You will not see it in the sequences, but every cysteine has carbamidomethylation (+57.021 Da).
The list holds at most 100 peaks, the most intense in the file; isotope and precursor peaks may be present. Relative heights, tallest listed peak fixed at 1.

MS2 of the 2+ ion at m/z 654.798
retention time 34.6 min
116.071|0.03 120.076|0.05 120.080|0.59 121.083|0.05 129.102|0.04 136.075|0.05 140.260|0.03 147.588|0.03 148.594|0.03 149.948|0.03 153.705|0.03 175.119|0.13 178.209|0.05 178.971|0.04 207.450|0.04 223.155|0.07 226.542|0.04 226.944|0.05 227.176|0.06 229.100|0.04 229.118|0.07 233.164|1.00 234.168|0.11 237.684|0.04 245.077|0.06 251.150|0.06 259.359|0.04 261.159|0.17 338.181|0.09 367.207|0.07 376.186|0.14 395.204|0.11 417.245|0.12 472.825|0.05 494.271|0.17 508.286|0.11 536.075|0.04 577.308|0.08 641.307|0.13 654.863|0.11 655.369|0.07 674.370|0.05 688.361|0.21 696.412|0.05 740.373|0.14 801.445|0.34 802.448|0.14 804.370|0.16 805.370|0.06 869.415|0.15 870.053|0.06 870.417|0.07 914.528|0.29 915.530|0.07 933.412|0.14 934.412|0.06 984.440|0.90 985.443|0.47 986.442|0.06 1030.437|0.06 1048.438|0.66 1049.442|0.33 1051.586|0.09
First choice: FIDEYM[+15.9949]GVYR, high
Modified residues: oxidation on M6
Molecular formula: C60H85N13O18S
Explained intensity: 69%
Bond coverage: 7 of 9
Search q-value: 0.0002
Protein match: Candidate beta-D-/alpha-L glycosyltransferase Glycosyltransferase family 2 (Fjoh_0318, A5FN69)
Protein's organism: Flavobacterium johnsoniae
Order not shown by the fragments: F1-I2, G7-V8
Annotation:
ion	m/z
imm F	120.080
imm F isotope	121.083
imm Y	136.075
y1	175.119
ID internal	229.118
a2	233.164
a2 isotope	234.168
DE internal	245.077
b2	261.159
y2	338.181
b3	376.186
y4	494.271
y5-CH4SO	577.308
y5	641.307
y6-CH4SO	740.373
y6	804.370
y6 isotope	805.370
y7-CH4SO	869.415
y7-CH4SO isotope	870.417
y7	933.412
y7 isotope	934.412
y8-CH4SO	984.440
y8-CH4SO isotope	985.443
y8-CH4SO 2nd isotope	986.442
y8-H2O	1030.437
y8	1048.438
y8 isotope	1049.442

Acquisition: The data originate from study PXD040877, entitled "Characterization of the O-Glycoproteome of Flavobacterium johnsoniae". The sample comes from Flavobacterium johnsoniae UW101. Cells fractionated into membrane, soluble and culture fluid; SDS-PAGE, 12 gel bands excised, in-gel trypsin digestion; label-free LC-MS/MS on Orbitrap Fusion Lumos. The sample: strain: UW101; extract: SDS-PAGE gel bands, trypsin digest. The protein sample was treated with trypsin for digestion. MS used: Orbitrap Fusion Lumos.